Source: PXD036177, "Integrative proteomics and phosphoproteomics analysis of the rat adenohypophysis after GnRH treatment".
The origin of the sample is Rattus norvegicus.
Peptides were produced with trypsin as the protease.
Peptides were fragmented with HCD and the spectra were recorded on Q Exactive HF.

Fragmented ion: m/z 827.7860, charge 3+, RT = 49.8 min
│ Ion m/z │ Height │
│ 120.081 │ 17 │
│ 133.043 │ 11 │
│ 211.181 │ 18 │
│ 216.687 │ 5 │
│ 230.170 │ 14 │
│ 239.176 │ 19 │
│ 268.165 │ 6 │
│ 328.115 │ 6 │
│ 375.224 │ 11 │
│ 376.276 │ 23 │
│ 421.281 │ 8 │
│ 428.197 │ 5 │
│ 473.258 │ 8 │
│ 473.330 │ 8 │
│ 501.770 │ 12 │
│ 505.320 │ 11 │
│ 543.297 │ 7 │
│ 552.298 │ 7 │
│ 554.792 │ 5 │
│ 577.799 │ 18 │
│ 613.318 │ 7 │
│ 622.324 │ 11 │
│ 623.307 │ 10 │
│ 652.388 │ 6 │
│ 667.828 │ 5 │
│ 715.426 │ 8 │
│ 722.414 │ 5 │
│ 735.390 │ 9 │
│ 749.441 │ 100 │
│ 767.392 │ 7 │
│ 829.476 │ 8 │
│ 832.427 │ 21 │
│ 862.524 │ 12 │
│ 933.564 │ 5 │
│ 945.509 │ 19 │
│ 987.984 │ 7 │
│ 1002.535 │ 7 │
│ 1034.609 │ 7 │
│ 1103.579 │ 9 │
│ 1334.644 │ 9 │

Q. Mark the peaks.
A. 120.08 is Imm-F, 133.04 is Imm-C(cam), 230.17 is whole tag, 375.22 is y4^2, 376.28 is y1, 505.32 is y2, 652.39 is y3, 749.44 is y4, 832.43 is b6, 862.52 is y5, 933.56 is y6, 945.51 is b7, 1002.54 is b8, 1034.61 is y7, 1103.58 is b9, 1334.64 is b11

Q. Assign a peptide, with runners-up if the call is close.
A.
  [TMT6plex]-GLDTTDIGTC[Carbamidomethyl]AITAIPFEK[TMT6plex] - 0.99

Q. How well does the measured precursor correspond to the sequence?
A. The calculated m/z is 827.7819, so the error is +5.0 ppm.

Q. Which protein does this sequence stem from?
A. Bridge-like lipid transfer protein family member 1 (Bltp1, F1LVK0), residues 1833 to 1851 (shared; other genes: 1).

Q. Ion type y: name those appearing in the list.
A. y1, y2, y3, y4, y5, y6 and y7.

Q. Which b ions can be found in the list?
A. b6, b7, b8, b9 and b11.